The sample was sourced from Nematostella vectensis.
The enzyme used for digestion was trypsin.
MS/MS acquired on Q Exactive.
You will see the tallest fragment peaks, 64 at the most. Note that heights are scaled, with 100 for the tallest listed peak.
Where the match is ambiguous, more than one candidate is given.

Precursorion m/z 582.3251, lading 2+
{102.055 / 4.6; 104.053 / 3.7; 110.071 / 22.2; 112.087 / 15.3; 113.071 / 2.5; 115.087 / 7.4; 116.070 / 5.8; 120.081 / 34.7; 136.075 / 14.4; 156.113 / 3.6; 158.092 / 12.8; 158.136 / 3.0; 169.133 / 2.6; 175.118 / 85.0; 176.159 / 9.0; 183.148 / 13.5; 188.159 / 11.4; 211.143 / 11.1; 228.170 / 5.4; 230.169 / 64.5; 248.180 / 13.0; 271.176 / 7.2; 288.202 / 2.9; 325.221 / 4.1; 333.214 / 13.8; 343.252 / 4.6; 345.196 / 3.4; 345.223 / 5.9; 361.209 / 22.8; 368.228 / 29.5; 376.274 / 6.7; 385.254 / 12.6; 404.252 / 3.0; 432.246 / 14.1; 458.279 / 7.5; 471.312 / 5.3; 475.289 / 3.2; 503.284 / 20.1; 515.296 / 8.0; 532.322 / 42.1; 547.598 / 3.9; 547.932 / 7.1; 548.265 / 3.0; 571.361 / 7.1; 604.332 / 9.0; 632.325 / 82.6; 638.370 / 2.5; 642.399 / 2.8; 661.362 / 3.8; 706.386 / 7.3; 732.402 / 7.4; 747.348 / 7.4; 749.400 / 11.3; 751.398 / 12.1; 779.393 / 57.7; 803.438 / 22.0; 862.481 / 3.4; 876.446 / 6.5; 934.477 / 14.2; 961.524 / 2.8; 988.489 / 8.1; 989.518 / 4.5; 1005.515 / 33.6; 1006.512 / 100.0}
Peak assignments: y1 = 175.118, b4 = 632.325, intact tag = 230.169, b5 = 779.393, y4 = 532.322, immonium F = 120.081, y3-NH3 = 368.228, b1 = 361.209, y7 = 803.438, b3 = 503.284, immonium R-NH3 = 112.087, b2 = 432.246, a1 = 333.214, internal-PL-CO = 183.148, y1-NH3 = 158.092, y3 = 385.254, a5 = 751.398, internal-PL = 211.143, a4 = 604.332, y4-NH3 = 515.296, y6 = 732.402, y2-NH3 = 271.176, b6 = 876.446, immonium E = 102.055, y5 = 661.362, immonium M = 104.053, a3 = 475.289, a2 = 404.252, y2 = 288.202
Top candidate: (+229.16)-MAAEFPLR (99%)
Elemental formula: C50[13C]4H87N12[15N]O13S
Calculated monoisotopic mass: 1162.6372 Da
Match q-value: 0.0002
Organism: Nematostella vectensis
Observed mass: 1162.636 Da
Order not fixed by the main ion series: none